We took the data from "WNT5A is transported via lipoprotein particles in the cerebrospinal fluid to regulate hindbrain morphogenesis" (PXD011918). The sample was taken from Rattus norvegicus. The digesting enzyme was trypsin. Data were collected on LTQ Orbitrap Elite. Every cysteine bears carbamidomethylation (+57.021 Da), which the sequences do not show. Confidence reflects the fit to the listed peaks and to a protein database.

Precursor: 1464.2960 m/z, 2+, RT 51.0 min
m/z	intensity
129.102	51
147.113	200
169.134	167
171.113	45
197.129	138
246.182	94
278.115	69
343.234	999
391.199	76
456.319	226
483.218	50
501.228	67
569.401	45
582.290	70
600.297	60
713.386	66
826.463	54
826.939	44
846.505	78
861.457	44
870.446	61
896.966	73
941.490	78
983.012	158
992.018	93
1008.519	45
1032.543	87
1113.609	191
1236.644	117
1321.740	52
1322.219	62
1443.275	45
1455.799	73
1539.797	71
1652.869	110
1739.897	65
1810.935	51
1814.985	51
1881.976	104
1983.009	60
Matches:
  AVDQSVLLMRPEAELSAATVYNLLPVK (0.99)
Elemental formula: C131H219N33O40S
Precursor error: -2.2 ppm
Share of listed intensity explained: 96%
Bond coverage: 19 of 26
Protein match: Alpha-2-macroglobulin (A2M, Q7SIH1)
Position in protein: 599-625
Neutral mass: 2926.577 Da
Stretches of unproven order: A1-V2, Q4-S5, M9-R10, P11-E14, Y21-N22
Explained peaks: y1-H2O 129.102; y1 147.113; internal PV-CO 169.134; b2 171.113; internal PV 197.129; y2 246.182; internal YN 278.115; y3 343.234; internal YNL 391.199; y4 456.319; b5-H2O 483.218; b5 501.228; y5 569.401; b6-H2O 582.290; b6 600.297; b7 713.386; b8 826.463; b15^2 826.939; y7 846.505; b16-H2O^2 861.457; b16^2 870.446; b17-H2O^2 896.966; b18^2 941.490; b19-H2O^2 983.012; b19^2 992.018; b20-H2O^2 1032.543; b10 1113.609; b23^2 1236.644; y24^2 1321.740; precursor-NH3^2 1455.799; b14 1539.797; b15 1652.869; b16 1739.897; b17 1810.935; y17 1814.985; b18 1881.976; b19 1983.009